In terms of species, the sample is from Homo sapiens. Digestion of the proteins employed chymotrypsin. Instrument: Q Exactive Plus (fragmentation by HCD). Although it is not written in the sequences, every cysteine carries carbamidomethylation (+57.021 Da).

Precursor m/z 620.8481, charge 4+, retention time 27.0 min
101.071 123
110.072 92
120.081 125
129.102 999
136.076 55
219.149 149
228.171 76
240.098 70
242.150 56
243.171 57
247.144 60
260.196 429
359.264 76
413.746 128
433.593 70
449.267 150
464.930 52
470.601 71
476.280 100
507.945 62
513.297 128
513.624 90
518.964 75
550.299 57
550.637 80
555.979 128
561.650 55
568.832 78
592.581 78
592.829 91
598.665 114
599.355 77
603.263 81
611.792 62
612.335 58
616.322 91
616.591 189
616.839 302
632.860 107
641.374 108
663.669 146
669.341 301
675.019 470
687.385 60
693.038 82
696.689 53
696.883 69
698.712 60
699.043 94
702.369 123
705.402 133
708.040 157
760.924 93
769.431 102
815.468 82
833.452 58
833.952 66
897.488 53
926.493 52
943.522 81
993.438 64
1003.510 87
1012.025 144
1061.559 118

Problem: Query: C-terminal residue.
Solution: L/I (leucine or isoleucine).

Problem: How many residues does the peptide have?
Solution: Peptide length = 21 residues.

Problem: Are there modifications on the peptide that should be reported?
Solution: No, there is none to report.

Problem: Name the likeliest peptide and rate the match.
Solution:
1. RAKKDNLAKQQQQQQNDVVKL | 99%

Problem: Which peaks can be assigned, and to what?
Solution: 675.019: b17+++ | 260.196: y2 | 616.839: precursor-NH3++++ 13C | 616.591: precursor-NH3++++ | 708.040: b18+++ | 449.267: b8++ | 1012.025: b17++ | 705.402: b12++ | 555.979: b14+++ | 513.297: b13+++ | 413.746: b7++ | 101.071: immonium Q | 1061.559: b18++ | 598.665: b15+++ | 641.374: b11++ | 632.860: b11-NH3++ | 769.431: b13++ | 760.924: b13-NH3++ | 1003.510: b17-NH3++ | 815.468: y7 | 943.522: y8 | 568.832: b10-NH3++ | 599.355: b5 | 359.264: y3 | 228.171: int. VK | 470.601: b12+++ | 696.883: b12-NH3++ | 833.952: b14++ 13C | 833.452: b14++ | 243.171: y2-NH3 | 897.488: b15++ | 926.493: y8-NH3

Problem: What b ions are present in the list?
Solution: b5, b7, b8, b11, b12, b13, b14, b15, b17 and b18.

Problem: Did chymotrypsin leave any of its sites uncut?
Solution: 1, C-terminal to L7.

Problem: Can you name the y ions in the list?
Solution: y2, y3, y7 and y8.